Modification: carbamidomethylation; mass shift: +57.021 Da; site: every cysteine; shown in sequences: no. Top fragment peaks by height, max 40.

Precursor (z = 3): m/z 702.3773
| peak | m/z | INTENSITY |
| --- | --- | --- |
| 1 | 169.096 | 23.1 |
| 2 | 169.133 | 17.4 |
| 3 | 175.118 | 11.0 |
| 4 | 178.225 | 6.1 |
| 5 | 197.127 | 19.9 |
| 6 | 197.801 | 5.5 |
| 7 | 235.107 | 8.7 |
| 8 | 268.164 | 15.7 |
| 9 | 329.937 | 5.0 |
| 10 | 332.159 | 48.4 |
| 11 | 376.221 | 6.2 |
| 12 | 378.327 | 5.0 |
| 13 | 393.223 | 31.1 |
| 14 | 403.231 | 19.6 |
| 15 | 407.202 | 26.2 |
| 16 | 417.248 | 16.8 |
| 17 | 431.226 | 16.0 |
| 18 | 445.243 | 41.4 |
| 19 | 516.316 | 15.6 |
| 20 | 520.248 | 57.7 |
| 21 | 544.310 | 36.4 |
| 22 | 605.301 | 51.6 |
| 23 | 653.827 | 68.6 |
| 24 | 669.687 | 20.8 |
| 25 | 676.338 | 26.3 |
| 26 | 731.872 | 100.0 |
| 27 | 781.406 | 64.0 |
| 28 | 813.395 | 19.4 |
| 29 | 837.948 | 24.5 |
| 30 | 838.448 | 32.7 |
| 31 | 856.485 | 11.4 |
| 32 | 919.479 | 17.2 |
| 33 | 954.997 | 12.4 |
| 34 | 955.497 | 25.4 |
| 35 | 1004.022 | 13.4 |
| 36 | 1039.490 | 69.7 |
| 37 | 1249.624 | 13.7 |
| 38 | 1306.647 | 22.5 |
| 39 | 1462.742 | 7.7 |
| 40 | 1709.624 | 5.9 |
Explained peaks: y1 175.118; y3 393.223; y5 605.301; y6 676.338; y7 813.395; y7^2 407.202; y9 1039.490; y9^2 520.248; y11 1249.624; y12 1306.647; y12^2 653.827; y14 1462.742; y14^2 731.872; y15^2 781.406; y16^2 837.948; y17^2 919.479; y18^2 954.997; b2 197.127; b3 268.164; b4 431.226; b5 544.310; b9 856.485; a2 169.133; a4 403.231; a5 516.316; int(PA) 169.096; int(AY) 235.107; int(PAY) 332.159; int(YLV) 376.221; int(PAYL) 445.243; y16^2 M+1 838.448; y18^2 M+1 955.497
Call: VPAYLVGVGPLPEHAPDFAR, very high
Modifications: none
Calculated mass: 2104.1106 Da
Mass error: -0.2 ppm
Intensity explained: 92%
Bonds covered: 13 of 19
Source protein: RemO protein (MSMEG_4962, A0R226)
Position in protein: 386-405
Protein's organism: Mycolicibacterium smegmatis

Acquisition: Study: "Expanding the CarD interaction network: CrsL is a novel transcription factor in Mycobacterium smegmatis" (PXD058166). Sample origin: Mycolicibacterium smegmatis. Recorded for this sample: material: cells; genotype: wild type (untagged); time: stationary phase (24 h); medium: Middlebrook 7H9 with 0.2% glycerol and 0.05% Tween 80; extract: anti-FLAG immunoprecipitation eluate. Enzyme used for proteolysis: trypsin. The instrument in this experiment was Orbitrap Fusion Lumos; ions were fragmented by HCD.